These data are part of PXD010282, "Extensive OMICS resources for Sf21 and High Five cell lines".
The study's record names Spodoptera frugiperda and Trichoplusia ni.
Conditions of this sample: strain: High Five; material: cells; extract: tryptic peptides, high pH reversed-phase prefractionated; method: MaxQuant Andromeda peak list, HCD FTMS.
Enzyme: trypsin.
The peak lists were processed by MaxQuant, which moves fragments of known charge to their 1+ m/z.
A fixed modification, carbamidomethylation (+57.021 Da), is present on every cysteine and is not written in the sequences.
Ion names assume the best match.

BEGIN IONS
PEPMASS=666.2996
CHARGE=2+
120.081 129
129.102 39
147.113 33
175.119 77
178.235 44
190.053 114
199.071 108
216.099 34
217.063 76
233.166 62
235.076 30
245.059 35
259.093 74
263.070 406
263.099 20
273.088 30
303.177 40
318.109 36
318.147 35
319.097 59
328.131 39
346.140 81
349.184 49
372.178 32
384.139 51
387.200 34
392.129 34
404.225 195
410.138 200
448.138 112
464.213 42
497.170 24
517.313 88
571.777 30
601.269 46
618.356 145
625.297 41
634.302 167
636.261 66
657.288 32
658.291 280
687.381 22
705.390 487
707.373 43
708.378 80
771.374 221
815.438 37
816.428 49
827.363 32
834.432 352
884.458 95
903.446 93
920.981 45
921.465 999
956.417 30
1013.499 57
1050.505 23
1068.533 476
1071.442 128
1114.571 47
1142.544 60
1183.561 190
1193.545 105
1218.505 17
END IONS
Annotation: 175.12 y1; 349.18 y3; 464.21 y4; 601.27 y5; 658.29 y6; 771.37 y7; 884.46 y8; 1013.50 y9; 1142.54 y10; 571.78 y10++; 190.05 b1; 319.10 b2; 448.14 b3; 384.14 b3-CH4SO; 634.30 precursor-CH4SO++; 657.29 precursor-H2O++
Call: (+42.01)-M(+15.99)EELLGHDSSR
Est. probability: 99%
Modified residues: acetylation on the N-terminus and oxidation on M1; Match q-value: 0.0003; Protein match: Phospholipid phosphatase 6 isoform X1 (LOC113492908, A0A7E5VDQ6); Residues: 1-11; Protein's organism: Trichoplusia ni; Observed mass: 1330.585 Da; Order taken from the database: none
Probably mixed in: M(+15.99)DFSESTITQR, charge 2, m/z 665.80; its peaks: 263.07 b2; 303.18 y2; 404.23 y3; 410.14 b3; 497.17 b4; 517.31 y4; 618.36 y5; 705.39 y6; 834.43 y7; 921.47 y8; 1068.53 y9; 1183.56 y10